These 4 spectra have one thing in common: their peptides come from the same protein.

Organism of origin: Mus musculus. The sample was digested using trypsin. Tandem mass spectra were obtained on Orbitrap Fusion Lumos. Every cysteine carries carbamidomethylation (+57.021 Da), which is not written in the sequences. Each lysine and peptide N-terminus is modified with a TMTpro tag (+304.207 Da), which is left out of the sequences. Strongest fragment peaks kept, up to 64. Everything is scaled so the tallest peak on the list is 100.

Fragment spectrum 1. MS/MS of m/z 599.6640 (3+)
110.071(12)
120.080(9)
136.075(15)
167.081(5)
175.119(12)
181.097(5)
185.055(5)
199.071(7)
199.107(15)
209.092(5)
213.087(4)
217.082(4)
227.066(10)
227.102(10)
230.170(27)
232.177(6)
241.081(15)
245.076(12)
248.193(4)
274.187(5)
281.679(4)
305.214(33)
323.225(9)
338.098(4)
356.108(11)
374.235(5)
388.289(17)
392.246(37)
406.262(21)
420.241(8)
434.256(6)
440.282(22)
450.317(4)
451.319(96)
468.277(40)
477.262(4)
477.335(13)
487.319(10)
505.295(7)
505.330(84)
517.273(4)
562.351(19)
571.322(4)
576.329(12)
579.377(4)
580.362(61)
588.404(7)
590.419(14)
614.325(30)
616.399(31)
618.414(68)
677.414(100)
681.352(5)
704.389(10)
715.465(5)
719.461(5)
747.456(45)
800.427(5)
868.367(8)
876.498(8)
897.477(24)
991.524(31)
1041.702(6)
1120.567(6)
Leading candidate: SLIEEDEPEK
P(correct): 0.99
Next best: none in contention
Annotated peaks: 199.107 internal EP-CO; 209.092 internal EP-H2O; 217.082 internal ED-CO; 227.066 internal ED-H2O; 227.102 internal EP; 245.076 internal ED; 281.679 y2-H2O^2+; 305.214 tag ion; 392.246 b1; 451.319 y1; 477.335 a2; 487.319 b2-H2O; 505.330 b2; 562.351 y2-H2O; 580.362 y2; 590.419 a3; 618.414 b3; 677.414 y3; 719.461 a4; 747.456 b4; 876.498 b5; 991.524 b6; 1120.567 b7

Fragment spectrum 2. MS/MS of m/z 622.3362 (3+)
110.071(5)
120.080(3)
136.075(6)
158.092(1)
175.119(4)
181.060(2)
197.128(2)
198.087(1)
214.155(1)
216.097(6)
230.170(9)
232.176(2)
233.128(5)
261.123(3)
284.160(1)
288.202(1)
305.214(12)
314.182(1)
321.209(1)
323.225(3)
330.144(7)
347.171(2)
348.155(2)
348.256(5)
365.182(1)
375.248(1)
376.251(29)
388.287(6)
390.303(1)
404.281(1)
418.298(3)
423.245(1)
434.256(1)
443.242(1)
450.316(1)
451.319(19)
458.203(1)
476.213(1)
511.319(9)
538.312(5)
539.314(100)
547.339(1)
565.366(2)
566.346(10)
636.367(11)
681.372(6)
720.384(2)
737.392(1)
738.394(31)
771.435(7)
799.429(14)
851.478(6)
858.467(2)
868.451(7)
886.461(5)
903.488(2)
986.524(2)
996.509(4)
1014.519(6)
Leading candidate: AYPYSQIGDDK
P(correct): 0.99
Next best: none in contention
Annotated peaks: 136.075 imm. Y; 198.087 internal SQ-H2O; 216.097 internal SQ; 233.128 internal YP-CO; 261.123 internal YP; 305.214 tag ion; 330.144 internal PYS-H2O; 348.155 internal PYS; 348.256 a1; 376.251 b1; 451.319 y1; 476.213 internal PYSQ; 511.319 a2; 539.314 b2; 566.346 y2; 636.367 b3; 681.372 y3; 720.384 y4-H2O; 738.394 y4; 771.435 a4; 799.429 b4; 851.478 y5; 858.467 a5; 868.451 b5-H2O; 886.461 b5; 986.524 a6; 996.509 b6-H2O; 1014.519 b6

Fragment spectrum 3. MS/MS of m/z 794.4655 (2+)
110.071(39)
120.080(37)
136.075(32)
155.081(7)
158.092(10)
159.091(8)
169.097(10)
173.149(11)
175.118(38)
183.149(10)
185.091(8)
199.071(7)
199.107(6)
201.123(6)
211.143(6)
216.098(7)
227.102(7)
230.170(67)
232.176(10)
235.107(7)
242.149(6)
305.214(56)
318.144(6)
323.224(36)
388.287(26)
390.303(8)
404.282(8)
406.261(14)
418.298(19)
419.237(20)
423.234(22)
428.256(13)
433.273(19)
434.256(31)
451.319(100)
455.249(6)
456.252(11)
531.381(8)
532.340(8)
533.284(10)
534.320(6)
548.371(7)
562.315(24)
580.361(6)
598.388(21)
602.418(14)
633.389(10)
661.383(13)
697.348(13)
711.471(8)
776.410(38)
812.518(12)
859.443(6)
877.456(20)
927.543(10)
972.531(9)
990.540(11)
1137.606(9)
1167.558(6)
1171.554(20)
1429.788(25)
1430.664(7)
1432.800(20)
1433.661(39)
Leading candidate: EQVDTLFK
P(correct): 0.99
Next best: none in contention
Annotated peaks: 120.080 imm. F; 305.214 tag ion; 406.261 a1; 434.256 b1; 451.319 y1; 534.320 a2; 562.315 b2; 598.388 y2; 633.389 a3; 661.383 b3; 711.471 y3; 776.410 b4; 812.518 y4; 859.443 b5-H2O; 877.456 b5; 927.543 y5; 972.531 b6-H2O; 990.540 b6; 1137.606 b7

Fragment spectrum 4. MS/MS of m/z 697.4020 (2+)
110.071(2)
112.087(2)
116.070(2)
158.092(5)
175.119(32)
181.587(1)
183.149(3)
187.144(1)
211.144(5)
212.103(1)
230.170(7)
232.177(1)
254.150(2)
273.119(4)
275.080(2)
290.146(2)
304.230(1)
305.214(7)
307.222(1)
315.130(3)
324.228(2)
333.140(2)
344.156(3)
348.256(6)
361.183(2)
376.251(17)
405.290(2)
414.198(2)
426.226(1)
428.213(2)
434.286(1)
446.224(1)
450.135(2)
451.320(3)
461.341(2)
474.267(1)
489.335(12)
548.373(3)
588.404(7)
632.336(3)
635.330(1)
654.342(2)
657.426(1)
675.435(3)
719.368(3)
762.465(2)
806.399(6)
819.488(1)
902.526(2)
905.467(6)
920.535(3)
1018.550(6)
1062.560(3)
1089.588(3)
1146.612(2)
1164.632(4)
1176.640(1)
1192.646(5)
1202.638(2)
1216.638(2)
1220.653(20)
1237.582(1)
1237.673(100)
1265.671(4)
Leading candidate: AIVSSGTLADR
P(correct): 0.99
Next best: none in contention
Annotated peaks: 112.087 imm. R-NH3; 158.092 y1-NH3; 175.119 y1; 273.119 y2-NH3; 290.146 y2; 305.214 tag ion; 333.140 internal SSGT; 344.156 y3-NH3; 348.256 a1; 361.183 y3; 376.251 b1; 461.341 a2; 474.267 y4; 489.335 b2; 588.404 b3; 632.336 y6; 657.426 b4-H2O; 675.435 b4; 719.368 y7; 762.465 b5; 806.399 y8; 819.488 b6; 902.526 b7-H2O; 905.467 y9; 920.535 b7; 1018.550 y10

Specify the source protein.
CCAAT/enhancer-binding protein zeta (Cebpz, P53569).

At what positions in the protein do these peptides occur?
SLIEEDEPEK (99-108), AIVSSGTLADR (237-247), AYPYSQIGDDK (493-503), EQVDTLFK (506-513).

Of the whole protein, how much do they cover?
Covered: 40 of 1052 residues = 4%.